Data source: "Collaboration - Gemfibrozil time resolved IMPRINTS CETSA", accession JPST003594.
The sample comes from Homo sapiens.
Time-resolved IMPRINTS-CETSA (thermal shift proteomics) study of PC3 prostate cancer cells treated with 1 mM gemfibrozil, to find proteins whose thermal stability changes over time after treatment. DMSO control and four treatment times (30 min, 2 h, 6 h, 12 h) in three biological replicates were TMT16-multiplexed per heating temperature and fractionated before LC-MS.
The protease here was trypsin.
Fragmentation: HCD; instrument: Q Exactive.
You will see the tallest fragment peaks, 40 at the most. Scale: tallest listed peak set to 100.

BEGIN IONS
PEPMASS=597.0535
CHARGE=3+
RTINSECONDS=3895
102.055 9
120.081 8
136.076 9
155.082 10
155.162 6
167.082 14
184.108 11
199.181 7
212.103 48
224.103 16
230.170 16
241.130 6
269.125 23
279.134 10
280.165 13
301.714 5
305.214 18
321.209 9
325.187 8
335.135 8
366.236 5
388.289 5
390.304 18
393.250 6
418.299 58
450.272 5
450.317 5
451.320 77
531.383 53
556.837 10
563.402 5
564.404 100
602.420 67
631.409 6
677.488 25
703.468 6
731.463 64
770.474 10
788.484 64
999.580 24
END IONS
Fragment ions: y1+ 451.32 | y2+ 564.40 | y3+ 677.49 | b1+ 418.30 | b2+ 531.38 | b3+ 602.42 | b4+ 731.46 | b5+ 788.48 | b7+ 999.58 | b5-H2O+ 770.47 | a1+ 390.30 | a4+ 703.47 | internal GP 155.08 | internal PN-CO 184.11 | internal PN 212.10 | internal GPN 269.13 | internal PNL 325.19 | imm(E) 102.06 | intact tag 305.21
Leading candidate: [TMTpro]-ILAEGPNLIIK[TMTpro] (99%)
Modified residues: a TMTpro tag on the N-terminus and a TMTpro tag on K11
Intensity explained: 80%
Bond coverage: 9 of 10
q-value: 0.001
Protein: Oligoribonuclease, mitochondrial (REXO2, Q9Y3B8)
Order taken from the database: P6-N7